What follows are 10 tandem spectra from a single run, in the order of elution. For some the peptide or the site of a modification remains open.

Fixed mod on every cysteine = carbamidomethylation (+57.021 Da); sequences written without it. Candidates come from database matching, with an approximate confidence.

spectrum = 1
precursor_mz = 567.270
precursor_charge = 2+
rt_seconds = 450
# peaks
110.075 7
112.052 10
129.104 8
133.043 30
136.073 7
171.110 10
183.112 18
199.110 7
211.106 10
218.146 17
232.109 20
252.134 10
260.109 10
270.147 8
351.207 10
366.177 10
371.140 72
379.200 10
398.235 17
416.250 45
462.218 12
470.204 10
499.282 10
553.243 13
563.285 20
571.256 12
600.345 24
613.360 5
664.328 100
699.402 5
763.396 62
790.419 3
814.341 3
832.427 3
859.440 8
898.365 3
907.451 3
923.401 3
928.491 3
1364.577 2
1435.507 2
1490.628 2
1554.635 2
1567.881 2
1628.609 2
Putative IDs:
* IPCVHGRS(+79.97)K (probable, 90%)
Identified fragments:
129.104  y(1)-H2O
133.043  immonium C(cam)
462.218  y(7)^2+
470.204  y(3)
664.328  b(6)
923.401  y(7)

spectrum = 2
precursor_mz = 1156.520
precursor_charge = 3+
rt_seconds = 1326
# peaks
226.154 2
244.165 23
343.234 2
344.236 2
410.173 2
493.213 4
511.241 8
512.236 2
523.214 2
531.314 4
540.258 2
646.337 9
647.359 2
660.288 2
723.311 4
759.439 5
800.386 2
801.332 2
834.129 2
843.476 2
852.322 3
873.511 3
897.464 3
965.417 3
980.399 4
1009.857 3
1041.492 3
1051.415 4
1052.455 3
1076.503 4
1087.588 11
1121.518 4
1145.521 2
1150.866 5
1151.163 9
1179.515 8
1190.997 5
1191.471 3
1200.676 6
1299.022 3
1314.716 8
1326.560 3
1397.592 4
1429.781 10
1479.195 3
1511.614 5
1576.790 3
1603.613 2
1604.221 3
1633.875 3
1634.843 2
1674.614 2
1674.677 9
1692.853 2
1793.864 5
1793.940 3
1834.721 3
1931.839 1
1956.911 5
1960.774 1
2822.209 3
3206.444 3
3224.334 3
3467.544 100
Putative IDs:
* HNSATPDEQAQM(+15.99)ANYCGFDNLNTLIDSTVPK (secure, 99%)
Identified fragments:
226.154  y(2)-H2O
244.165  y(2)
343.234  y(3)
410.173  b(4)
493.213  b(5)-H2O
511.241  b(5)
512.236  b(5) 13C
531.314  y(5)
646.337  y(6)
723.311  b(7)
759.439  y(7)
852.322  b(8)
897.464  y(16)^2+
980.399  b(9)
1051.415  b(10)
1087.588  y(10)
1150.866  parent-NH3^3+
1179.515  b(11)
1190.997  b(21)^2+
1200.676  y(11)
1314.716  y(12)
1326.560  b(12)
1397.592  b(13)
1429.781  y(13)
1479.195  y(26)^2+
1511.614  b(14)
1576.790  y(14)
1604.221  b(29)-NH3^2+
1633.875  y(15)
1674.677  b(15)
1793.864  y(16)
1834.721  b(16)
1956.911  y(17)
2822.209  b(25)
3206.444  b(29)-H2O
3224.334  b(29)
3467.544  parent

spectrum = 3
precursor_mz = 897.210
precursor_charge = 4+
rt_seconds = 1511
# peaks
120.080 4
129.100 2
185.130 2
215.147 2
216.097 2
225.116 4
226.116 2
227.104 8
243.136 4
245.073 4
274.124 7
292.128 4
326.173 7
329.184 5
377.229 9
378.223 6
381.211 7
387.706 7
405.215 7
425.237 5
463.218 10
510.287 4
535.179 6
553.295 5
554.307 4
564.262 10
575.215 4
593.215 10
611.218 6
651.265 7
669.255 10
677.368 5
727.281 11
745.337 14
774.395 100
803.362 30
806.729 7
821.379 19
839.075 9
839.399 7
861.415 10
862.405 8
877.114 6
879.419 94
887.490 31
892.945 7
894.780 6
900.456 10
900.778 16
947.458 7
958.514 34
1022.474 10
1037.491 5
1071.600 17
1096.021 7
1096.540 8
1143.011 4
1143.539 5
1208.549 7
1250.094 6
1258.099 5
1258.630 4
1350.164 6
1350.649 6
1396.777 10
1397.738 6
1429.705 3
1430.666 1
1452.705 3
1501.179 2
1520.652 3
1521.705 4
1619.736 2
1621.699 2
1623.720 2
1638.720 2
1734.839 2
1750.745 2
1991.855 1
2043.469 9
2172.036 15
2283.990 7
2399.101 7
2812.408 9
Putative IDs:
* QSLLEPLTEHVNANHEYDVPEVIALPITGGSDK (probable, 90%)
Identified fragments:
129.100  y(1)-H2O
185.130  int(IA)
216.097  b(2)
227.104  int(EP)
243.136  int(LE)
274.124  y(6)-NH3^2+
326.173  int(VPE)
329.184  b(3)
387.706  y(8)^2+
425.237  b(4)-NH3
463.218  y(5)
510.287  int(PEVIA)
553.295  b(5)-H2O
564.262  y(6)
677.368  y(7)
774.395  y(8)
839.075  b(22)^3+
839.399  b(22)^3+ 13C
887.490  y(9)
892.945  parent-NH3^4+
900.456  b(24)^3+
900.778  b(24)^3+ 13C
958.514  y(10)
1037.491  b(18)-NH3^2+
1071.600  y(11)
1208.549  b(21)^2+
1258.099  b(22)^2+
1350.164  b(24)^2+
1350.649  b(24)^2+ 13C
1396.777  y(14)
1397.738  b(25)-H2O^2+
2172.036  b(19)-H2O
2399.101  b(21)-NH3
2812.408  b(25)

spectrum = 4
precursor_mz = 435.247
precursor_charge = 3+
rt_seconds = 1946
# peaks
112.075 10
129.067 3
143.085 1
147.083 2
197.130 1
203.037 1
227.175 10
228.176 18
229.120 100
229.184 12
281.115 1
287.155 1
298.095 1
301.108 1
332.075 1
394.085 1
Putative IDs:
* LKTLYLDYFK (uncertain, 45%)
Identified fragments:
229.120  y(3)^2+

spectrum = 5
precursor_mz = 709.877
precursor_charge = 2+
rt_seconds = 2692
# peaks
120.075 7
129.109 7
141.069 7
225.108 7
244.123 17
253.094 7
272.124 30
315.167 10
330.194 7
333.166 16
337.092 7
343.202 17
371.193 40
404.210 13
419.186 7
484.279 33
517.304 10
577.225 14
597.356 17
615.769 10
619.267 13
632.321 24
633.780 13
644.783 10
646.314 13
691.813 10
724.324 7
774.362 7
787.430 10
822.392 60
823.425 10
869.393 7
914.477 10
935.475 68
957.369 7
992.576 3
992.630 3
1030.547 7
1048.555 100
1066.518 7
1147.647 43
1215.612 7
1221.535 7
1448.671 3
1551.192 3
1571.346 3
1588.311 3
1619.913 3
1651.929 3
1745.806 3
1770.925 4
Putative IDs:
* RDVILGM(+15.99)DWLGK (probable, 90%)
Identified fragments:
129.109  a(1)
343.202  a(3)
371.193  b(3)
484.279  b(4)
597.356  b(5)
822.392  y(7)
935.475  y(8)
1030.547  y(9)-H2O
1048.555  y(9)
1147.647  y(10)
1215.612  b(10)

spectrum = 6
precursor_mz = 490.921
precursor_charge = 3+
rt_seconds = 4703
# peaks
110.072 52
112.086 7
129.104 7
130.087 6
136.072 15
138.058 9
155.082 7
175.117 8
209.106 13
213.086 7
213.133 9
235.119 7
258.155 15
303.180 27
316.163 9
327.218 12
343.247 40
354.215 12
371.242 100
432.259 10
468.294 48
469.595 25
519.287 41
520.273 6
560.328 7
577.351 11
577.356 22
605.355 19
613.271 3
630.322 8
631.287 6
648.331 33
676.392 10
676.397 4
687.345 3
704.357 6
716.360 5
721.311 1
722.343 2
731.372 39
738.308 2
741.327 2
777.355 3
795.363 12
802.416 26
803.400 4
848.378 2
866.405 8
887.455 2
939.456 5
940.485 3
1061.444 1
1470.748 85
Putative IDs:
* RTLPHAM(+15.99)ESVTGR (secure, 99%)
Identified fragments:
110.072  immonium H
112.086  immonium R-NH3
175.117  y(1)
209.106  int(HA)
235.119  int(PH)
258.155  b(2)
303.180  b(5)^2+
316.163  y(3)-NH3
343.247  a(3)
354.215  b(3)-NH3
371.242  b(3)
432.259  y(4)
468.294  b(4)
469.595  parent-CH4SO^3+
519.287  y(5)
577.356  a(5)
605.355  b(5)
630.322  y(6)-H2O
648.331  y(6)
676.392  b(6)
731.372  y(7)-CH4SO
777.355  y(7)-H2O
795.363  y(7)
802.416  y(8)-CH4SO
848.378  y(8)-H2O
866.405  y(8)
939.456  y(9)-CH4SO
1470.748  parent

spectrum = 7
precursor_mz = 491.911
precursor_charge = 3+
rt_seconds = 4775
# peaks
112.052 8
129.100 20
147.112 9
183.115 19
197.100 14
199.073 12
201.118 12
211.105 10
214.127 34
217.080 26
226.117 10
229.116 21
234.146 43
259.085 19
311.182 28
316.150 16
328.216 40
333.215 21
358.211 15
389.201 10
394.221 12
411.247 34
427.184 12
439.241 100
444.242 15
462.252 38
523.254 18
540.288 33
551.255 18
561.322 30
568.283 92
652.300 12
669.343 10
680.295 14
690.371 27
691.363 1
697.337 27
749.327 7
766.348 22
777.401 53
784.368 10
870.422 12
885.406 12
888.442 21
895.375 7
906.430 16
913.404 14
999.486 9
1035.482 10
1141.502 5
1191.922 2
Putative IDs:
* RGPQEESEVEVSK (secure, 99%)
Identified fragments:
129.100  y(1)-H2O
147.112  y(1)
197.100  b(2)-NH3
199.073  int(ES-H2O)
211.105  int(EV-H2O)
214.127  b(2)
217.080  int(ES)
226.117  int(PQ)
229.116  int(EV)
234.146  y(2)
311.182  b(3)
316.150  int(SEV)
333.215  y(3)
389.201  y(7)^2+
411.247  a(4)
439.241  b(4)
444.242  y(4)-H2O
462.252  y(4)
540.288  a(5)
551.255  b(5)-NH3
561.322  y(5)
568.283  b(5)
680.295  b(6)-NH3
690.371  y(6)
691.363  y(6) 13C
697.337  b(6)
766.348  b(7)-H2O
777.401  y(7)
784.368  b(7)
885.406  a(8)
888.442  y(8)-H2O
895.375  b(8)-H2O
906.430  y(8)
913.404  b(8)
1035.482  y(9)
1141.502  b(10)

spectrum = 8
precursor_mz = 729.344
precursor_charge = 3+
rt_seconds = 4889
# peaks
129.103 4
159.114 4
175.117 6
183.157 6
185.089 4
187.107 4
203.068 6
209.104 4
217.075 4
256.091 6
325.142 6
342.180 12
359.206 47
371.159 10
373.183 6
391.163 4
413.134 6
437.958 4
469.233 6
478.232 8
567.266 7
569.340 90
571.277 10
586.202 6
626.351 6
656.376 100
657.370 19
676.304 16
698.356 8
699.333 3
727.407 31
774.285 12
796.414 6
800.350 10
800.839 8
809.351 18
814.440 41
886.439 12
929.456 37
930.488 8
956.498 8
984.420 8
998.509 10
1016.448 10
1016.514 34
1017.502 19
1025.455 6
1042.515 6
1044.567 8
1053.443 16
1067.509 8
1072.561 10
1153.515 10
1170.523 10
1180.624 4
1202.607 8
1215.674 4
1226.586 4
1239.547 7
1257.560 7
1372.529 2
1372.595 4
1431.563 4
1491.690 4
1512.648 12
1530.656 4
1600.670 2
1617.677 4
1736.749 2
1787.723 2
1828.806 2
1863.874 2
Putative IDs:
* TS(+79.97)SFRDPLSVSDSASPIPSR (uncertain, 40%)
* T(+79.97)SSFRDPLSVSDSASPIPSR (uncertain, 40%)
* TSS(+79.97)FRDPLSVSDSASPIPSR (outside chance, 20%)
Identified fragments, assuming the first:
159.114  int(SV-CO)
175.117  y(1)
185.089  int(SP)
187.107  int(SV)
203.068  int(SD)
342.180  y(3)-NH3
359.206  y(3)
569.340  y(5)
656.376  y(6)
657.370  y(6) 13C
676.304  b(6)-H3PO4
698.356  y(14)-NH3^2+
727.407  y(7)
774.285  b(6)
796.414  y(8)-H2O
800.350  b(15)-H2O^2+
800.839  b(15)-NH3^2+
809.351  b(15)^2+
814.440  y(8)
886.439  b(8)-H3PO4
929.456  y(9)
984.420  b(8)
998.509  y(10)-H2O
1016.514  y(10)
1017.502  y(10) 13C
1053.443  b(9)-H2O
1072.561  b(10)-H3PO4
1153.515  b(10)-NH3
1170.523  b(10)
1202.607  y(12)
1239.547  b(11)-H2O
1257.560  b(11)
1372.595  b(12)
1512.648  b(14)-H2O
1530.656  b(14)
1600.670  b(15)-NH3
1617.677  b(15)

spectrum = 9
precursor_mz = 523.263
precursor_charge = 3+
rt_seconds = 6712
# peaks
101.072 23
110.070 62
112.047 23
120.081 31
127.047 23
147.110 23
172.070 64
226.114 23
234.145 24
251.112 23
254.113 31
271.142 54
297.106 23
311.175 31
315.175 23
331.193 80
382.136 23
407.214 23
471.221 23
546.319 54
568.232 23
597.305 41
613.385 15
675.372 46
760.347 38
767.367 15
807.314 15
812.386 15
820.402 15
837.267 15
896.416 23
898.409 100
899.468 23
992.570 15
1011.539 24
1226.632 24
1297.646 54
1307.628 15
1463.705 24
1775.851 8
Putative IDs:
* NGVASQLSVDHEPSK (secure, 99%)
Identified fragments:
101.072  immonium Q
110.070  immonium H
147.110  y(1)
172.070  b(2)
234.145  y(2)
254.113  b(3)-NH3
271.142  b(3)
331.193  y(3)
382.136  int(DHE)
597.305  y(5)
898.409  y(8)
1011.539  y(9)
1226.632  y(11)
1297.646  y(12)

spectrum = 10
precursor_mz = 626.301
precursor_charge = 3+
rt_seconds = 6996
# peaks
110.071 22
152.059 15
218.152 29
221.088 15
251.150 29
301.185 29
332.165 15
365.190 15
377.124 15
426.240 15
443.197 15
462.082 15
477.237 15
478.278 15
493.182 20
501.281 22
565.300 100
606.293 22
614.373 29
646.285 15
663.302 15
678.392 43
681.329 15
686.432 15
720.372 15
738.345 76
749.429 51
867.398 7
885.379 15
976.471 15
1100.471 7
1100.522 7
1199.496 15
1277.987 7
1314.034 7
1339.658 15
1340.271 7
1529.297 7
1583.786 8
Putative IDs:
* HIGTQSGGM(+15.99)DQAISIM(+15.99)AK (secure, 99%)
Identified fragments:
110.071  immonium H
218.152  y(2)
251.150  b(2)
301.185  y(3)-CH4SO
332.165  b(7)-H2O^2+
365.190  y(3)
443.197  b(9)^2+
478.278  y(4)
565.300  y(5)
606.293  b(6)-H2O
663.302  b(7)-H2O
678.392  y(6)
681.329  b(7)
738.345  b(8)
749.429  y(7)
867.398  b(9)-H2O
885.379  b(9)
1199.496  b(12)

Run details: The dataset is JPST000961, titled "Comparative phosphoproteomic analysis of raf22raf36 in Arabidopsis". This one is from Arabidopsis thaliana. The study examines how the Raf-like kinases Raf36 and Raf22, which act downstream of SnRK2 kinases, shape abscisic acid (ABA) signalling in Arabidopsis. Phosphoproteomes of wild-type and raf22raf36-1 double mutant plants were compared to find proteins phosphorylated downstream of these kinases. Protease: trypsin. Analysis was carried out on TripleTOF 5600.